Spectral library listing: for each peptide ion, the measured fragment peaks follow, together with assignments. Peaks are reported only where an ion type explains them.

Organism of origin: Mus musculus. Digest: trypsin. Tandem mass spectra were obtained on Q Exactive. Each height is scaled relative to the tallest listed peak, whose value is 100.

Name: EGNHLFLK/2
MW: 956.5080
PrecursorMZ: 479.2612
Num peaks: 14
130.087 94 y1-17
147.113 80 y1
260.197 23 y2
329.209 11 y5(2+)
407.266 20 y3
420.163 100 b4-18
438.173 11 b4
470.257 61 prec-18(2+)
520.350 15 y4
523.264 21 a5
533.247 85 b5-18
551.259 38 b5
680.315 83 b6-18
698.326 34 b6
P(correct): 99%